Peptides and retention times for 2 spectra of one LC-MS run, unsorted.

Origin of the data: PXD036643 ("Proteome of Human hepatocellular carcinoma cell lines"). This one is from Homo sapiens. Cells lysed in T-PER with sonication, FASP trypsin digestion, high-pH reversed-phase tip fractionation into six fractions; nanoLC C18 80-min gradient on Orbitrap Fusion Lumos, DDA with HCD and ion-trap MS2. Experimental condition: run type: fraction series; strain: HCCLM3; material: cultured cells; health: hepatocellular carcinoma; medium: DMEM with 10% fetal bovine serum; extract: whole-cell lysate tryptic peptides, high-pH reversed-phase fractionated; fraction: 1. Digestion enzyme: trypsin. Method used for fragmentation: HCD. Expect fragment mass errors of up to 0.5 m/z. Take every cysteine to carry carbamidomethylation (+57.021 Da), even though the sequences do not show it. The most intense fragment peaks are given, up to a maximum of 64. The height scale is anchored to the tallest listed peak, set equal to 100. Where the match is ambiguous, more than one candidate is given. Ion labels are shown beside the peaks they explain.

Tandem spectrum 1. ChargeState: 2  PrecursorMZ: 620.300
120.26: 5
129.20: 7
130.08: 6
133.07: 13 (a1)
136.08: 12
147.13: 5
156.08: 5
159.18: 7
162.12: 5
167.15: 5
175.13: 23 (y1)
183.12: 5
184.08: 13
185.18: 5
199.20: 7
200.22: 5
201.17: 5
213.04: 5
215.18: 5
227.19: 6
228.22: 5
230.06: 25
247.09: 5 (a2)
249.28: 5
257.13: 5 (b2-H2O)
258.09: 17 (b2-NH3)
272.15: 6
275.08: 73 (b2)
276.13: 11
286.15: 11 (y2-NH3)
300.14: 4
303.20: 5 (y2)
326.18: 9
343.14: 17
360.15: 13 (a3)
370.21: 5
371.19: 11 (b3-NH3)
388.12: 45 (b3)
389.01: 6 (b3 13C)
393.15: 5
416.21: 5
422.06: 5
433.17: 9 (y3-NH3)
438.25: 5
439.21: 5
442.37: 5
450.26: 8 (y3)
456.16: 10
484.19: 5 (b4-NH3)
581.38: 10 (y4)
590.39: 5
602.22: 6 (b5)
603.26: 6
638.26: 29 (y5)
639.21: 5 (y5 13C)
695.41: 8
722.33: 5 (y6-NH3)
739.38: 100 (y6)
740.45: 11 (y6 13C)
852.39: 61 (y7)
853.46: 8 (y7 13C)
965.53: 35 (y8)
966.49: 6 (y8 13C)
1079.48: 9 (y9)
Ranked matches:
- CNLITGMFQR: 0.99
Retention time: 62.8 min

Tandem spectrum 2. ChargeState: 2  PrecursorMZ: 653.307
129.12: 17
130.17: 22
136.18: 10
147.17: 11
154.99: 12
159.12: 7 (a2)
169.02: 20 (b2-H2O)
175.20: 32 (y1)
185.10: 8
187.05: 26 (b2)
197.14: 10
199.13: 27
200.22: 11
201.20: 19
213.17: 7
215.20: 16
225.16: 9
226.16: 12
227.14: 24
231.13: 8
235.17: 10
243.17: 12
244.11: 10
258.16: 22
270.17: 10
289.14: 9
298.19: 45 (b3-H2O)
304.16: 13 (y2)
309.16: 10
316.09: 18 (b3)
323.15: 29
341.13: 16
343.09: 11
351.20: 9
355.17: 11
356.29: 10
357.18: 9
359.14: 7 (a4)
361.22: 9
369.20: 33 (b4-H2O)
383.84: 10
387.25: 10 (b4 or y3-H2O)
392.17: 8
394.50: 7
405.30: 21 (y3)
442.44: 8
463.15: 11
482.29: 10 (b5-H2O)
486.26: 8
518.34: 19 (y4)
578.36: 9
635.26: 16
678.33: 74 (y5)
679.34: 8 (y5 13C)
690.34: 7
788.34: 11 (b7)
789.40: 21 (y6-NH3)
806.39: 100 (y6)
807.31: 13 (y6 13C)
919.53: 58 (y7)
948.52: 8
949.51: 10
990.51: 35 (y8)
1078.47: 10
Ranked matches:
- EGEALQCLTER: 0.99
Retention time: 40.7 min